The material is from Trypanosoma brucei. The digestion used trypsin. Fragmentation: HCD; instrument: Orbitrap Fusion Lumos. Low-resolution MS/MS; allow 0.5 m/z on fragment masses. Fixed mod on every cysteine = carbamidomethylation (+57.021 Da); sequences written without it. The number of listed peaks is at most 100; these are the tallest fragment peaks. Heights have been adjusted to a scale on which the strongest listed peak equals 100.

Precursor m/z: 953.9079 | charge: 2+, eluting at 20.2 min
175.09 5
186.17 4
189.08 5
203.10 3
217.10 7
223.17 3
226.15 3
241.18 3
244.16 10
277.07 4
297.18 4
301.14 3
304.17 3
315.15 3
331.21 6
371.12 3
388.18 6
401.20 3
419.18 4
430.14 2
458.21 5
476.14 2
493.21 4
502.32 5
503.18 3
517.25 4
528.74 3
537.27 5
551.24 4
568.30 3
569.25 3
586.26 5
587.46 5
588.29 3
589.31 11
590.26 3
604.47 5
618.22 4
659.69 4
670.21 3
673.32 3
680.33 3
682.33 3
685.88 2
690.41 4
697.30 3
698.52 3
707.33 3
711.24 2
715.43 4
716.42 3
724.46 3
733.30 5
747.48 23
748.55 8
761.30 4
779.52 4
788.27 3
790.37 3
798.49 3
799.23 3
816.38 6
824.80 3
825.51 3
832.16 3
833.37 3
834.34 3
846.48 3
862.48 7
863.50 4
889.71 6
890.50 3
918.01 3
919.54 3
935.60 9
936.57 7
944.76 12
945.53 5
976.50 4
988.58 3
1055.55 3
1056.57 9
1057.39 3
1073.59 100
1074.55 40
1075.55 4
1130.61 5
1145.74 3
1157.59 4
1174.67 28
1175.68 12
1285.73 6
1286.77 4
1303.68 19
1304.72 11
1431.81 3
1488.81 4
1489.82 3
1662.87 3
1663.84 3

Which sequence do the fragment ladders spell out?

Precursor m/z = 953.9079, charge = 2+, neutral mass = 1905.801 Da.

From a start of water plus a proton (19.018), the y ions read from the C-terminal end:
y? 331.21: +312.19 = perhaps R + R
y? 502.32: +171.11 = a gap, perhaps G + N
y? 589.31: +86.99 = S
y? 690.41: +101.10 = T
y? 747.48: +57.07 = G
y? 862.48: +115.00 = D
y? 976.50: +114.02 = N
y? 1073.59: +97.09 = P
y? 1174.67: +101.08 = T
y? 1303.68: +129.01 = E
y? 1431.81: +128.13 = K/Q
y? 1488.81: +57.00 = G
Spacing between the final y ion and MH+: 418.00 = a gap, not read here

b fragments, read from the N-terminus, starting with one proton (1.007):
b2 217.10: +216.09 = a gap, perhaps D + T, or E + S
b3 304.17: +87.07 = S
b4 419.18: +115.01 = D
b5 476.14: +56.96 = G
b7 733.30: +257.16 = a gap, perhaps A + W, or C(+57.02) + P, or E + K/Q, or R + T

Combined: <gap 216.09>SDG(K/Q)ETPNDGTS<gap 171.11><gap 312.19>. These steps give only the mass of each gap.

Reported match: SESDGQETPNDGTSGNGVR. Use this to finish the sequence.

216.09: SE, 216.075 by calculation
171.11: GN, 171.064 by calculation
312.19: GVR, 312.191 by calculation
Its calculated mass is 1905.794 Da, and the precursor gives 1905.801.

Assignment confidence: 0.99
Peak assignments: a2 189.08, b2 217.10, b3 304.17, y3 331.21, b4-H2O 401.20, b4 419.18, b5-H2O 458.21, b5 476.14, y5 502.32, b6-H2O 586.26, y6 589.31, y6 isotope 590.26, y7 690.41, b7 733.30, y8 747.48, y8 isotope 748.55, b8-H2O 816.38, y9 862.48, y9 isotope 863.50, prec-H2O²⁺ 944.76, y10 976.50, y11-H2O 1055.55, y11-NH3 1056.57, y11-NH3 isotope 1057.39, y11 1073.59, y11 isotope 1074.55, y12-NH3 1157.59, y12 1174.67, y12 isotope 1175.68, y13-H2O 1285.73, y13-H2O isotope 1286.77, y13 1303.68, y13 isotope 1304.72, y14 1431.81, y15 1488.81, y15 isotope 1489.82